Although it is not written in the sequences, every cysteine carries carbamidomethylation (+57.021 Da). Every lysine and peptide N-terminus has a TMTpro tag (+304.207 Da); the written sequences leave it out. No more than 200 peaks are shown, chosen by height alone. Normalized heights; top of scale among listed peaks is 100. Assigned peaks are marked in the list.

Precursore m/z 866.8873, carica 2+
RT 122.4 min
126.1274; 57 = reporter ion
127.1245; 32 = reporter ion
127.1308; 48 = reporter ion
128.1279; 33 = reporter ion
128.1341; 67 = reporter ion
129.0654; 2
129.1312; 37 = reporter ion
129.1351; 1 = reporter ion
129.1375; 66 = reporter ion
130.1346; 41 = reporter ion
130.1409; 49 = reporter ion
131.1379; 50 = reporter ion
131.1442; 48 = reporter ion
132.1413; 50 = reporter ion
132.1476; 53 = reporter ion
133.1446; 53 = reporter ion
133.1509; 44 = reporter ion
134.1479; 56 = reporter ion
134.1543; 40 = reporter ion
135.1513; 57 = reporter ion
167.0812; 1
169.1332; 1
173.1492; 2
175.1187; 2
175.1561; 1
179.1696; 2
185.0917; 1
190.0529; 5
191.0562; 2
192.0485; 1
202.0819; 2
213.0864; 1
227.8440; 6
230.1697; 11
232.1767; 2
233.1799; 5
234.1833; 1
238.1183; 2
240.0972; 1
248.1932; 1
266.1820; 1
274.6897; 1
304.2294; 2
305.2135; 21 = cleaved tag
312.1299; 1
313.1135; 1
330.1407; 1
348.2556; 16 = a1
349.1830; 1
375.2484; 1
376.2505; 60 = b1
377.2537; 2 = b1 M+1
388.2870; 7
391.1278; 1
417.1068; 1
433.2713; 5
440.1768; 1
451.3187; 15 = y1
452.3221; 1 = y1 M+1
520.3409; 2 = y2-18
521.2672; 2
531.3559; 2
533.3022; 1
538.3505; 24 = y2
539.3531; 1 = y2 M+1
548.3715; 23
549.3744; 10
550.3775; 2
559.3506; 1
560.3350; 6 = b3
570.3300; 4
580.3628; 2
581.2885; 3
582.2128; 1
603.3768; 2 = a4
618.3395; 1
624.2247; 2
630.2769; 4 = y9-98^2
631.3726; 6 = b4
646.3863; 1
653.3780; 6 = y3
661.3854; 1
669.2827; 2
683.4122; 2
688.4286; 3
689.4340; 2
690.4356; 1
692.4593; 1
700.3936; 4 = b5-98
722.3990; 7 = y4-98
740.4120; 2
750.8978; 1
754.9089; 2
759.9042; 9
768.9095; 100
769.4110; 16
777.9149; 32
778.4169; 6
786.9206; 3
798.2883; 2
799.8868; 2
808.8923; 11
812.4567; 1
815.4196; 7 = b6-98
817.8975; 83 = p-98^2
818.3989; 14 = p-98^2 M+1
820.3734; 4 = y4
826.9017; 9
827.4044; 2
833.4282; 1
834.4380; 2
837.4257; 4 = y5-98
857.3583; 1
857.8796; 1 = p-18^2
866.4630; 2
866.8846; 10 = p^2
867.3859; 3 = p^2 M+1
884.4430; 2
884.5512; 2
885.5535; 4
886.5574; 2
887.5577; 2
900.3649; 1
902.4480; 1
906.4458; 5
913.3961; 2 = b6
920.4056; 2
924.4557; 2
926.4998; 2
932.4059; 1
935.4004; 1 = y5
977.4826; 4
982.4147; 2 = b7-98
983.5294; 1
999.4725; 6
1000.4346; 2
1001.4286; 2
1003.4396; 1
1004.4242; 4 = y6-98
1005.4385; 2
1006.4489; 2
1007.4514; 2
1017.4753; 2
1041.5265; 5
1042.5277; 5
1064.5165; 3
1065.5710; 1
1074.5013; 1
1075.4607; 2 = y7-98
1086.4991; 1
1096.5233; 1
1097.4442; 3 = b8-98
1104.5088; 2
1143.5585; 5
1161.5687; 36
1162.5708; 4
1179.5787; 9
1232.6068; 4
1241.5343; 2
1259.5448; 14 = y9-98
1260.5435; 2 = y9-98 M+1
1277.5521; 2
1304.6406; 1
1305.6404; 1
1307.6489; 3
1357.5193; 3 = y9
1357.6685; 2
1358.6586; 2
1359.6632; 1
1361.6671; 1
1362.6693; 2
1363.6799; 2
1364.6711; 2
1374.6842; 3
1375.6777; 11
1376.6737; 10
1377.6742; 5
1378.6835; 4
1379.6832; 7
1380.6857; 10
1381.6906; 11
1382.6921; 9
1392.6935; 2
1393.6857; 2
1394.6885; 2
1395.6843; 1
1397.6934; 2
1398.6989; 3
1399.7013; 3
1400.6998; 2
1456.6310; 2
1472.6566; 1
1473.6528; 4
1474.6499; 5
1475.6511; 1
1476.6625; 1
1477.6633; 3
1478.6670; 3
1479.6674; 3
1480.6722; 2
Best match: APSAS[+79.9663]DS[+79.9663]DSK
Match confidence: 99%
Modified residues: phosphorylation on S5 and phosphorylation on S7
Molecular formula: C53[13C]14H113N13[15N]4O31P2
Explained intensity: 67%
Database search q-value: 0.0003
Source protein: Hepatoma-derived growth factor-related protein 2 (HDGFL2, Q7Z4V5)
Residues: 228-237
Taxon: Homo sapiens
Precursor neutral mass: 1731.760 Da
Order taken from the database: P2-S3

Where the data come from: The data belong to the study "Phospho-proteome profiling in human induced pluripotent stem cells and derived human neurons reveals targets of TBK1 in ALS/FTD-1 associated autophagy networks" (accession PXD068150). This sample is of Homo sapiens origin. The sample: method: TMTpro 18-plex, Orbitrap HCD MS2. Proteolysis: trypsin. The spectra were recorded with HCD fragmentation.